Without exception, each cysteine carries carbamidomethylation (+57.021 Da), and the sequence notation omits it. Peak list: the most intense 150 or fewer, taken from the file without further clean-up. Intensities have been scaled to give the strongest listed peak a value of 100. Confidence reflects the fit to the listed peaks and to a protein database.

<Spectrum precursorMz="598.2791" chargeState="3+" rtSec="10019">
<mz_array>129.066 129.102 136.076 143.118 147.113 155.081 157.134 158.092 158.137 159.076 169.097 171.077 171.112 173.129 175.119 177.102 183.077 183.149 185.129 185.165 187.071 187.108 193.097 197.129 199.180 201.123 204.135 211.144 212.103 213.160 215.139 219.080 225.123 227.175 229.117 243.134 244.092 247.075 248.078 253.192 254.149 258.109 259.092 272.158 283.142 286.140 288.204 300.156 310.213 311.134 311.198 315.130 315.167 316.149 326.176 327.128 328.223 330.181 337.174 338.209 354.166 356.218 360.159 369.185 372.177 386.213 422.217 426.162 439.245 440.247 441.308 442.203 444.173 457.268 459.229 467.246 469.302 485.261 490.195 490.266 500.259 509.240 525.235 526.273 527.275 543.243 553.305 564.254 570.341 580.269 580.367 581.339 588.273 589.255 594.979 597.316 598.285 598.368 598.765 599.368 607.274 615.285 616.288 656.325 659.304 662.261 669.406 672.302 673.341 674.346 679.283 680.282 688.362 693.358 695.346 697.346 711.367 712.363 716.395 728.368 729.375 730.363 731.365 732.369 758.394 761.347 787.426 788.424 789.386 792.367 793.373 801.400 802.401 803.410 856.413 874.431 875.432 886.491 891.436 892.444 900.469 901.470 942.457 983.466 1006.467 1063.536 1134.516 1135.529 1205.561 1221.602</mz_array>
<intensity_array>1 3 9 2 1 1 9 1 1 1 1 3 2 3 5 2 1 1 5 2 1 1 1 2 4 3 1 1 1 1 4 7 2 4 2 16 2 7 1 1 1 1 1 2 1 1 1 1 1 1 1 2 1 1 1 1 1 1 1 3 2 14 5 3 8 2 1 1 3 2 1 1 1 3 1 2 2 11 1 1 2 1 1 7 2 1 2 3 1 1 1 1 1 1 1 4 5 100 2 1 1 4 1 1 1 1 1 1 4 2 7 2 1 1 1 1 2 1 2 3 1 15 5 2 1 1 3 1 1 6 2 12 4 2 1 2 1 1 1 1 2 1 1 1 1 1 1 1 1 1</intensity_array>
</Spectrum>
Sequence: DMLVEAGADVLDNQM[Oxidation]R
Conf.: almost certain
Modifications: oxidation on M15
Monoisotopic mass: 1791.8131 Da
Precursor error: +1.3 ppm
Share of listed intensity explained: 15%
Bonds covered: 11 of 15
Annotated peaks: y1-NH3 = 158.092, y1 = 175.119, a2 = 219.080, b2 = 247.075, b2 iso1 = 248.078, b3 = 360.159, y3-CH4SO = 386.213, b4 = 459.229, y4-CH4SO = 500.259, y4 = 564.254, b5 = 588.273, y5-CH4SO = 615.285, y5-CH4SO iso1 = 616.288, b6 = 659.304, y5-NH3 = 662.261, y5 = 679.283, y5 iso1 = 680.282, y6-CH4SO = 728.368, y6-CH4SO iso1 = 729.375, y6 = 792.367, y6 iso1 = 793.373, y7 = 891.436, y7 iso1 = 892.444, y8 = 1006.467, y10 = 1134.516, y11 = 1205.561

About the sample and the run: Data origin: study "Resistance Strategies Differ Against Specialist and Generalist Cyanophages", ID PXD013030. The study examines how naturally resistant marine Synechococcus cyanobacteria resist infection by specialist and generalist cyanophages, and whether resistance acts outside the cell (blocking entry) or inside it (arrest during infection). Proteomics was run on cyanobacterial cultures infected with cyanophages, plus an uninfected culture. Sample details: organism: Synechococcus; treatment: cyanophage infection. Proteins were proteolysed with trypsin. Precursors were fragmented using HCD; instrument: Q Exactive.